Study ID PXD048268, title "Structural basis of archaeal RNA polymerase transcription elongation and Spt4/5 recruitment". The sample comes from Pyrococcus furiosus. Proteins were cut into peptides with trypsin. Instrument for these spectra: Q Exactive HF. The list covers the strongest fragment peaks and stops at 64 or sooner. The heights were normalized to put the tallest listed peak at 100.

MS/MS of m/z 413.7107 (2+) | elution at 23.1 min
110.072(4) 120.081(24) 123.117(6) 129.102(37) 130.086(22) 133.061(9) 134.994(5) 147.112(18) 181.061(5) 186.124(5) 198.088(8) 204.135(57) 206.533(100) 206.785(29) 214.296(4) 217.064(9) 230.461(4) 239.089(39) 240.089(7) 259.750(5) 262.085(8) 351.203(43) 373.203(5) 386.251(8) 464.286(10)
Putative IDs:
1) M[Oxidation]NTLFGK (very high, 99%)
Mass error: +1.7 ppm
Matched intensity: 49%
Bond coverage: 5 of 6
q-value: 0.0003
From protein: Ketoisovalerate oxidoreductase subunit VorD (vorD, Q51800)
Protein positions: 1-7
Taxon: Pyrococcus furiosus
Precursor neutral mass: 825.407 Da
Fragment annotation:
ion	m/z
y2	204.135
y3	351.203
y1-18	129.102
imm F	120.081
y1-17	130.086
y1	147.112
y4	464.286
b2	262.085
b2-64	198.088
y2-18	186.124